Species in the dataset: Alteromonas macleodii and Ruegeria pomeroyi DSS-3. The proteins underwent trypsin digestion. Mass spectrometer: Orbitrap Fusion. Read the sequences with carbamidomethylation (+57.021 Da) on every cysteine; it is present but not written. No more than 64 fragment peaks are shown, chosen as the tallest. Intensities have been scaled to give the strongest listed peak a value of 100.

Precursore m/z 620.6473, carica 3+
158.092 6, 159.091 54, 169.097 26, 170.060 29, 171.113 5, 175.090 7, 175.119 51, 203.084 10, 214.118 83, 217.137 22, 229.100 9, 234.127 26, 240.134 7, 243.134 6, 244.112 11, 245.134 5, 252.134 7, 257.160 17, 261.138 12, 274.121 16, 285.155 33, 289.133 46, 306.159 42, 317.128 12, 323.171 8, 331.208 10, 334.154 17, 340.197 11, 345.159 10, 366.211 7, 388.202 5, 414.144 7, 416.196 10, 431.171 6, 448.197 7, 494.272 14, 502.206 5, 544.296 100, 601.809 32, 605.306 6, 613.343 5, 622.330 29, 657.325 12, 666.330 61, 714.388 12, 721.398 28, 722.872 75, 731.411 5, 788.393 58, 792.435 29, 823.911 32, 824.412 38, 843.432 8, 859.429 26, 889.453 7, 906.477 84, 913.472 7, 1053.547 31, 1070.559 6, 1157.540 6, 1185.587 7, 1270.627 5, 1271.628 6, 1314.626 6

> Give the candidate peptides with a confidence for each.
AAAAMIEDGGLETALRDR, 99%

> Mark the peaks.
158.092 (y(1)-NH3), 171.113 (internal GL), 175.090 (internal AM-CO), 175.119 (y(1)), 203.084 (internal AM), 214.118 (b(3)), 243.134 (internal IE), 257.160 (a(4)), 274.121 (internal AAM), 285.155 (b(4)), 345.159 (internal AAAM), 366.211 (y(6)++), 388.202 (a(5)), 416.196 (b(5)), 544.296 (y(10)++), 601.809 (y(11)++), 613.343 (y(5)-NH3), 657.325 (y(12)-H2O++), 666.330 (y(12)++), 714.388 (y(6)-NH3), 722.872 (y(13)++), 731.411 (y(6)), 788.393 (y(14)++), 823.911 (y(15)++), 824.412 (y(15)++ M+1), 843.432 (y(7)-NH3), 859.429 (y(16)++), 1070.559 (y(10)-NH3), 1185.587 (y(11)-NH3), 1314.626 (y(12)-NH3)
Likely co-fragmented peptide: WFNAVQYGVR, charge 2, m/z 620.32; its peaks: 331.208 (y(3)), 334.154 (b(2)), 448.197 (b(3)), 494.272 (y(4)), 622.330 (y(5)), 721.398 (y(6)), 792.435 (y(7)), 906.477 (y(8)), 1053.547 (y(9))